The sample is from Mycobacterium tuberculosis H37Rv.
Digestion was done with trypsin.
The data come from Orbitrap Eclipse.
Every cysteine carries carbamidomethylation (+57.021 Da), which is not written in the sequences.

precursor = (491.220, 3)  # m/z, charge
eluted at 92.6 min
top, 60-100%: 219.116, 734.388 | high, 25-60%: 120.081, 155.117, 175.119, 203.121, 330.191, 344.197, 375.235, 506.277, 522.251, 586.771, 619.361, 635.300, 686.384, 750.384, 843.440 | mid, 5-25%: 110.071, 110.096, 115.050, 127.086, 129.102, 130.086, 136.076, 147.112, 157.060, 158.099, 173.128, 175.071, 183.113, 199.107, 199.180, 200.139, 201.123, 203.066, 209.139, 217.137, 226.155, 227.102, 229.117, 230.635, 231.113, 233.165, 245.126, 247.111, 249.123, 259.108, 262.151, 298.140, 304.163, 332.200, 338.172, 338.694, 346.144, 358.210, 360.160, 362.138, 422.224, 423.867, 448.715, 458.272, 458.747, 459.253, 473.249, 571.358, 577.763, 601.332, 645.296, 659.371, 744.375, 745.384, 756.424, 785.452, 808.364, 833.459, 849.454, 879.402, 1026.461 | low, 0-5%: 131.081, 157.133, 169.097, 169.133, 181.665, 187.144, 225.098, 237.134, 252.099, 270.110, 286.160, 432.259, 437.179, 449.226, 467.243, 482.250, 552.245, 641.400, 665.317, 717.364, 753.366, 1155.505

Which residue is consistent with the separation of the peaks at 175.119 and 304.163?
The spacing of 129.044 matches glutamate (E), whose residue mass is 129.043.

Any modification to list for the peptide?
No, there is none to report.

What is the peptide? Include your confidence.
1. SDPEFAYSDRER, probability 0.99

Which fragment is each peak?
175.119: y1 +R, 304.163: y2 +E, 230.635: y3^2+ +R, 448.715: y7^2+, 522.251: y8^2+ +F, 586.771: y9^2+ +E, 635.300: y10^2+ +P, 423.867: y10^3+, 203.066: b2 +SD, 645.296: y5-NH3, 808.364: y6-NH3, 879.402: y7-NH3, 1026.461: y8-NH3, 1155.505: y9-NH3, 577.763: y9-H2O^2+, 175.071: a2, 120.081: immonium F, 136.076: immonium Y
Likely also present: M[Oxidation]VDLMISR [z=2] - 247.111: b2, 262.151: y2, 362.138: b3, 375.235: y3, 506.277: y4, 619.361: y5, 734.388: y6, 833.459: y7